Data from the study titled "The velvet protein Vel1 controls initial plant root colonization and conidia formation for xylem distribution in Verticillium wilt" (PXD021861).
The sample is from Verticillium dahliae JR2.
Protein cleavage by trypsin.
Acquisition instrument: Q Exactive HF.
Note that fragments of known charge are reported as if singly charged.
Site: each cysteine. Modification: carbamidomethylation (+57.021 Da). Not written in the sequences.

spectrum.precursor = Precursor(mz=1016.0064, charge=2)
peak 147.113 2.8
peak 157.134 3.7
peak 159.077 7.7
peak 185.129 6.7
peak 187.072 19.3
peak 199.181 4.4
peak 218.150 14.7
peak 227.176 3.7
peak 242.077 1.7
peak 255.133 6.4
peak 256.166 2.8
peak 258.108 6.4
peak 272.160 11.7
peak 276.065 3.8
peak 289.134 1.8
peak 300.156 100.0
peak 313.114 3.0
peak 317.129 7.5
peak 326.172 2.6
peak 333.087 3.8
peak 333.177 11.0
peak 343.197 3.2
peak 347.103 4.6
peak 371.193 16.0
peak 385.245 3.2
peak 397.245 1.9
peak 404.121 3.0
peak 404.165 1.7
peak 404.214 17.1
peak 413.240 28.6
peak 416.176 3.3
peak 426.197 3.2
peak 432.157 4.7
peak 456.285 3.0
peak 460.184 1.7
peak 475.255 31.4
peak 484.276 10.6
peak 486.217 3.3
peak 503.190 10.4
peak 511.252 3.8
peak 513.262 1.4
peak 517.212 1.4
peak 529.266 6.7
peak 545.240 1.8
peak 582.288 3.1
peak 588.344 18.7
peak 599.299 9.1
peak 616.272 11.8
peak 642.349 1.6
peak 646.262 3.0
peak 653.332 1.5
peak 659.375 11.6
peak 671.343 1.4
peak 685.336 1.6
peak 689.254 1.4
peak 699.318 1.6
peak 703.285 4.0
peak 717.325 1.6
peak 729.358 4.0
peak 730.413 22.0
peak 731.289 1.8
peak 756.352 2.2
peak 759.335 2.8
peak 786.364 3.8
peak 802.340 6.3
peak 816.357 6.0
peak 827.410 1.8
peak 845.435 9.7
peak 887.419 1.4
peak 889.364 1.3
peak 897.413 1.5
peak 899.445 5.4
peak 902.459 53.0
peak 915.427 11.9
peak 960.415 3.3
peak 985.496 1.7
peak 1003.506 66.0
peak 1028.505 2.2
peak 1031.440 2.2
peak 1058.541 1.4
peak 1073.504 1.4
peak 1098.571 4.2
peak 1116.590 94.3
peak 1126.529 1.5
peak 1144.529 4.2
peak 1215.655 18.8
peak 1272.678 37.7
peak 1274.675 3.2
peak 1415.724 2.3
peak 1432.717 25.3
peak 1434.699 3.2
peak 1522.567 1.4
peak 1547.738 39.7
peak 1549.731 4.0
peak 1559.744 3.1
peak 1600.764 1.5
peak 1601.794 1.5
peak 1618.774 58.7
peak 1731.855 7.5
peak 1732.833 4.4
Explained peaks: 147.113 y1, 218.150 y2, 333.177 y3, 404.214 y4, 475.255 y5, 659.375 y7, 730.413 y8, 845.435 y9, 902.459 y10, 1003.506 y11, 1116.590 y12, 1215.655 y13, 1272.678 y14, 1432.717 y15, 1547.738 y16, 1618.774 y17, 1731.855 y18, 187.072 b2, 300.156 b3, 413.240 b4, 484.276 b5, 599.299 b6, 759.335 b7, 816.357 b8, 915.427 b9, 1028.505 b10, 642.349 y7-NH3, 985.496 y11-H2O, 1098.571 y12-H2O, 1600.764 y17-H2O, 897.413 b9-H2O, 159.077 a2, 272.160 a3, 385.245 a4, 456.285 a5, 157.134 internal AI-CO, 185.129 internal AI, 199.181 internal II-CO, 227.176 internal II, 256.166 internal AAL, 258.108 internal DAA, 276.065 internal DC, 317.129 internal CGV, 333.087 internal DCG, 347.103 internal ADC, 371.193 internal DAAL, 404.121 internal ADCG, 432.157 internal DCGV, 460.184 internal IADC
Best hit: DAIIADCGVLTGDAALAADAK - 99%
Modified residues: only the fixed ones | Molecular formula: C85H143N23O32S | Monoisotopic mass: 2029.9990 Da | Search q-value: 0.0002